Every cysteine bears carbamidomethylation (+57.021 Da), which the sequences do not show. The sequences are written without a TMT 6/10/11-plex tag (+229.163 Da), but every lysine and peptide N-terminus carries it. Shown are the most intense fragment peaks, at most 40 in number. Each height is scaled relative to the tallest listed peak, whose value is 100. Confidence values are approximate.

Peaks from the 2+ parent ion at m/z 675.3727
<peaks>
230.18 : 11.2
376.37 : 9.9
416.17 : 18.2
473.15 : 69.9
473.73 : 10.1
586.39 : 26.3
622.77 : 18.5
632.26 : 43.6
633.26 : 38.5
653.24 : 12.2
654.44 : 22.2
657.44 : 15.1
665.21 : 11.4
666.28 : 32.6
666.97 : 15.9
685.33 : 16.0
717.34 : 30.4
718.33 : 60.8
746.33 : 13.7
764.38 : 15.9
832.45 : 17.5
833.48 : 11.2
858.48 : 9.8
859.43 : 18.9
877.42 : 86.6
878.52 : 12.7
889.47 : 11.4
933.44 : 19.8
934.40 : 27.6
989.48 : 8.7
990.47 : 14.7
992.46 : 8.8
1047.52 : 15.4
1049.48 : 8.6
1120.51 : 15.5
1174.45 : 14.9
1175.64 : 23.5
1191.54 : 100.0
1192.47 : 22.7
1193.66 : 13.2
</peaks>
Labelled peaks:
877.42: y8
473.15: b3
666.28: precursor-18(2+)
586.39: b4
1175.64: b10
859.43: y8-18
832.45: b6
685.33: b5
764.38: y7
1047.52: b9
746.33: y7-18
878.52: y8 isotope
889.47: b7
665.21: y6
833.48: b6 isotope
992.46: y9
Call: GADIVFGSAQR
Probability correct: 99%
Chemical formula: C56[13C]4H97N16[15N]O18 | Share of listed intensity explained: 41% | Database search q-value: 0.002 | Species: Escherichia coli | Order not fixed by the main ion series: G1-A2, S8-A9

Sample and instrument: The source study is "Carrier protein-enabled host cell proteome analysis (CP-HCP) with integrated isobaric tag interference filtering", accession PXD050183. Sample from Escherichia coli. Recorded for this sample: strain: DH5-alpha; material: cell lysate digest; medium: LB broth. Proteolysis: trypsin. Acquisition: CID on Orbitrap Fusion. Expect fragment mass errors of up to 0.5 m/z.